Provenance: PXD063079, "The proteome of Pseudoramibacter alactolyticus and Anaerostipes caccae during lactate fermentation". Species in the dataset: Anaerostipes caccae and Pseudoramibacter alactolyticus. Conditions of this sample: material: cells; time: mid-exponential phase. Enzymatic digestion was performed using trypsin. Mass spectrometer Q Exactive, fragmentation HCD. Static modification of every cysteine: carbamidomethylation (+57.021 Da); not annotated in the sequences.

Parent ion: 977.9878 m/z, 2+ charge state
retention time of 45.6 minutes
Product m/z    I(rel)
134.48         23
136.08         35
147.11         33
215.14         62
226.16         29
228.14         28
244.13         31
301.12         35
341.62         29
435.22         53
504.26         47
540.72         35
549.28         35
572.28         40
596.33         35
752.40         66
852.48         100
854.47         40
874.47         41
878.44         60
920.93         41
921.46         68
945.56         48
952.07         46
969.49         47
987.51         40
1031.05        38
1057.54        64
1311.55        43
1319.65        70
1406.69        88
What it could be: {"LSPNHSYVASFFGLSGSGK": 0.90}
Mods: none | Formula: C89H131N23O27 | Theoretical neutral mass: 1953.9585 Da | Matched intensity: 39% | Taxon: Anaerostipes caccae | Neutral mass: 1953.961 Da | Order taken from the database: S2-H5, Y7-V8, S10-F11, F12-L14, S15-G18
Annotation: 1406.69 y14, 1319.65 y13, 921.46 y18^2, 752.40 y8, 1057.54 y11, 435.22 y5, 969.49 b9, 549.28 b5, 136.08 imm. Y, 147.11 y1